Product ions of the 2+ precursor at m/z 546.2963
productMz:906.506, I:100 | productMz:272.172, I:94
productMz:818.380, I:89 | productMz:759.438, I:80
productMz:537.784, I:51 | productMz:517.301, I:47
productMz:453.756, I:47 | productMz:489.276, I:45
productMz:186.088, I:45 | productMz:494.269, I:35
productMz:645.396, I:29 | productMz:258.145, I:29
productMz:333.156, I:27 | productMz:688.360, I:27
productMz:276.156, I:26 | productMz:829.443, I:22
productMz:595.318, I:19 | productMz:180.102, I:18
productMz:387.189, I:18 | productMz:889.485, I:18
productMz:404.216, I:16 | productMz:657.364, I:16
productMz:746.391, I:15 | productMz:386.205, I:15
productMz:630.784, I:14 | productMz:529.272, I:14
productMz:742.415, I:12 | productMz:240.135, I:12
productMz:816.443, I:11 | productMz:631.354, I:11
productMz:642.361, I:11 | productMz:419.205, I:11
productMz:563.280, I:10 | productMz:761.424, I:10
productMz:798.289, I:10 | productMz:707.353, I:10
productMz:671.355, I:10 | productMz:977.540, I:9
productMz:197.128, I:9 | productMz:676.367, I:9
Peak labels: y2 +EK at 276.16, y3 +Q at 404.22, y4 +L at 517.30, y5 +K at 645.40, y6 +N at 759.44, y7 +F at 906.51, y7++ at 453.76, y8 +A at 977.54, y8++ at 489.28, b2 +NA at 186.09, b3 +F at 333.16, b7 at 816.44, y2-H2O at 258.15, y3-H2O at 386.21, y3-NH3 at 387.19, y6-NH3 at 742.42, y7-NH3 at 889.49, b6-NH3 at 671.36, p-NH3++ at 537.78
Peptide call: NAFNKLQEK (confidence 99%)
Mods: none
Formula: C48H78N14O15
Calculated mass: 1090.5771 Da
Matched intensity: 58%
Backbone bonds with an ion: 7 of 8
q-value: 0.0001
Protein's organism: Homo sapiens
Precursor neutral mass: 1090.578 Da
Residues whose order the peaks leave open: E8-K9

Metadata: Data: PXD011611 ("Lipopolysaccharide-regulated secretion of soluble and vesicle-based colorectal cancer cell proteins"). Sample: Homo sapiens. Conditions of this sample: health: colorectal cancer. Proteins were subjected to digestion with trypsin. Precursors were fragmented using HCD; instrument: Q Exactive.